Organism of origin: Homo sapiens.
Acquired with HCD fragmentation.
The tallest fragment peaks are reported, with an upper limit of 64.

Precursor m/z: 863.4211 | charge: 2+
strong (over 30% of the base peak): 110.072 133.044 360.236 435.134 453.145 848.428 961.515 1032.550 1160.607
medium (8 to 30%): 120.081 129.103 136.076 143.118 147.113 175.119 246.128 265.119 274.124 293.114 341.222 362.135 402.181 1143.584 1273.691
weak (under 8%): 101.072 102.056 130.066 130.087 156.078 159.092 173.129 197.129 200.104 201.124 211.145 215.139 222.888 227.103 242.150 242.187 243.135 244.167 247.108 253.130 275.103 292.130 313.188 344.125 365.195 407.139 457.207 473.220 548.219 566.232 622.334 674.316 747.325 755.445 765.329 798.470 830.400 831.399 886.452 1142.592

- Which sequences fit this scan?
  EYC[Carbamidomethyl]IQALPEFDGKR
Chance of being right: 99%

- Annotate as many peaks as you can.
  imm(Q) 101.07, a1 102.06, imm(F) 120.08, imm(C(cam)) 133.04, imm(Y) 136.08, y1 175.12, int(QA) 200.10, int(LP) 211.15, int(PE) 227.10, int(IQ) 242.15, int(C[Carbamidomethyl]I-CO) 246.13, a2 265.12, int(C[Carbamidomethyl]I) 274.12, b2-H2O 275.10, b2 293.11, int(IQA) 313.19, y3 360.24, int(C[Carbamidomethyl]IQ) 402.18, b3-H2O 435.13, b3 453.15, int(C[Carbamidomethyl]IQA) 473.22, b4-H2O 548.22, b4 566.23, y5 622.33, int(PEFDGK) 674.32, b6 765.33, y7-NH3 831.40, y7 848.43, y8 961.52, y9 1032.55, y10-H2O 1142.59, y10-NH3 1143.58, y10 1160.61, y11 1273.69

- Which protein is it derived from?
  Putative endoplasmin-like protein (HSP90B2P, Q58FF3), residues 213 to 226 (not unique: other genes encoding it, 1).

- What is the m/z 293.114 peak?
  The annotation at m/z 293.114 is b2, which stands for the first 2 residues (EY), charge 1+.

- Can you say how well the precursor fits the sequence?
  Theory gives m/z 863.4169; the error is then +4.9 ppm.